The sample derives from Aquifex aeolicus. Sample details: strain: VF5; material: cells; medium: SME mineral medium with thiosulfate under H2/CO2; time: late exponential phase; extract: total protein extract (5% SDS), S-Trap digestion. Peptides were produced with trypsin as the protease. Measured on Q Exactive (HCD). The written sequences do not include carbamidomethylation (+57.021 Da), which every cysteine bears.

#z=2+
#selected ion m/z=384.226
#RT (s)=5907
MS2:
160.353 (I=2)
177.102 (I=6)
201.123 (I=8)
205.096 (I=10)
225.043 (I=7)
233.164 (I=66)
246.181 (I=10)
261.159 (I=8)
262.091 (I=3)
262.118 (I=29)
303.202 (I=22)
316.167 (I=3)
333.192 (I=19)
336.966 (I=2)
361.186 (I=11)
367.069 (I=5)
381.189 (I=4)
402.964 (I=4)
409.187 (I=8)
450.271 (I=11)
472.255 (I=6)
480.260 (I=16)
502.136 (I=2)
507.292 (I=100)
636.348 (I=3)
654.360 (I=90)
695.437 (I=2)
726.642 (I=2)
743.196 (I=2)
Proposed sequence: LFGFGVK
Posterior probability: 0.99
Theoretical neutral mass: 766.4378 Da
Bonds covered: 5 of 6
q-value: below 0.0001
Source protein: Heterodisulfide reductase (hdrD, O67093)
Residues: 89-95
Identified fragments:
y2 +VK 246.18
y3 +G 303.20
y4 +F 450.27
y5 +G 507.29
y6 +F 654.36
b2 +LF 261.16
a2 233.16
int. FG-CO 177.10
int. FG 205.10
int. GFG 262.12
int. GFGV 361.19
int. FGFG 409.19